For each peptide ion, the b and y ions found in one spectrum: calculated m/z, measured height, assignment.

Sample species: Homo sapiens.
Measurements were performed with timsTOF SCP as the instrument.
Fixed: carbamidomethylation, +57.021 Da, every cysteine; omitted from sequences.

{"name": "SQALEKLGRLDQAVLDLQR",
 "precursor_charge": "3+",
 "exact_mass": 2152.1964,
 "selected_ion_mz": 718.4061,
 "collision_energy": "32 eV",
 "MZ": [216.098,287.135,303.178,372.224,400.219,416.262,492.285,529.262,531.289,548.827,585.828,606.341,644.373,657.357,670.370,692.389,705.889,743.441,748.931,755.423,770.441,811.965,812.978,814.478,827.462,877.500,926.020,934.042,942.537,969.560,1170.648],
 "rel_int": [7681,4146,1281,3416,3354,4390,3354,4573,4146,1281,4451,5059,10000,3232,2256,3660,4451,2317,5610,1158,1097,5913,3110,2927,3538,4573,3840,4023,549,4817,3840],
 "ion": ["b2","b3","y2","y6++","b4","y3","b9++","b5","y4","b10++","y10++","b11++","y5","b6","b12++","y12++","b13++","y6","y13++","b14++","b7","b15++","y14++","y7","b8","y15++","b17++","y16++","y8","y17++","y10"]}

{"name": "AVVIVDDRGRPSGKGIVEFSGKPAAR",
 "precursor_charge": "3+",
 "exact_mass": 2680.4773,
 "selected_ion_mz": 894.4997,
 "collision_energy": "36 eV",
 "MZ": [414.246,482.334,531.291,599.362,712.388,725.910,833.463,925.510,962.505],
 "rel_int": [6401,4268,6665,7334,10000,7065,5601,7866,3867],
 "ion": ["y4","b5","y10++","y6","b7","b14++","y8","b9","y9"]}

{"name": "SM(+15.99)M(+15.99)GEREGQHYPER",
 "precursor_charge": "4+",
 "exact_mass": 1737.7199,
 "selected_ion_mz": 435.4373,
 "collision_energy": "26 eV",
 "MZ": [304.162,351.172,362.641,401.214,415.201,439.132,564.278,679.316],
 "rel_int": [7686,10000,7500,7686,5928,4075,1204,9165],
 "ion": ["y2","y5++","b6++","y3","y6++","b4","y4","y11++"]}